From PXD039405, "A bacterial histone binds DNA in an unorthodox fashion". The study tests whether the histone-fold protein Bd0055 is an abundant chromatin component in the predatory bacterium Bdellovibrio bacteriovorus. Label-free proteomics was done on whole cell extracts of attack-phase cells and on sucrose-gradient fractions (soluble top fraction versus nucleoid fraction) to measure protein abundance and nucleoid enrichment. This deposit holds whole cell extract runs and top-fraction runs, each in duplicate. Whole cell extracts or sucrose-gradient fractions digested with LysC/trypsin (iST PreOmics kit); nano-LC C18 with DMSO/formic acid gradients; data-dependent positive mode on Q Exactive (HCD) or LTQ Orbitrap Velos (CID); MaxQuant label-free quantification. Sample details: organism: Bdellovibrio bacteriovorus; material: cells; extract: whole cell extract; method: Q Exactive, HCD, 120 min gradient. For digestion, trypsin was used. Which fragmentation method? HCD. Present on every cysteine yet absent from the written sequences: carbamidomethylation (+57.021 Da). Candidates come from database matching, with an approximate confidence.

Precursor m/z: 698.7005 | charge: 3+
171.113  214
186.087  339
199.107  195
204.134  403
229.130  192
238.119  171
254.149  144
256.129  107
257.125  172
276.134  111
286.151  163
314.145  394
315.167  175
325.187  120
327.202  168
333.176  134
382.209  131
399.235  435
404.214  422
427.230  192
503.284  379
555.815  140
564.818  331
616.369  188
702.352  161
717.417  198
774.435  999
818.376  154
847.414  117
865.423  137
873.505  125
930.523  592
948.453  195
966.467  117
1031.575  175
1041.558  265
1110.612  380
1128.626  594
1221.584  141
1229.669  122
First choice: AGGAGIAGFYTPTGVGTLVAEGK, secure
Mods: none
Calculated mass: 2093.0793 Da
Mass error: +0.2 ppm
Neutral mass: 2093.080 Da
Order taken from the database: A1-G3, A7-F9, G22-K23
Interpreted peaks:
171.113  214 <int GI>
186.087  339 <b3>
199.107  195 <int TP>
204.134  403 <y2>
229.130  192 <a4>
238.119  171 <int PTG-H2O>
254.149  144 <?>
256.129  107 <int PTG>
257.125  172 <b4>
276.134  111 <int AGF>
286.151  163 <a5>
314.145  394 <b5>
315.167  175 <y3-H2O>
325.187  120 <?>
327.202  168 <?>
333.176  134 <y3>
382.209  131 <?>
399.235  435 <a6>
404.214  422 <y4>
427.230  192 <b6>
503.284  379 <y5>
555.815  140 <y12-H2O^2+>
564.818  331 <y12^2+>
616.369  188 <y6>
702.352  161 <b9>
717.417  198 <y7>
774.435  999 <y8>
818.376  154 <?>
847.414  117 <b10-H2O>
865.423  137 <b10>
873.505  125 <y9>
930.523  592 <y10>
948.453  195 <b11-H2O>
966.467  117 <b11>
1031.575  175 <y11>
1041.558  265 <?>
1110.612  380 <y12-H2O>
1128.626  594 <y12>
1221.584  141 <b14>
1229.669  122 <y13>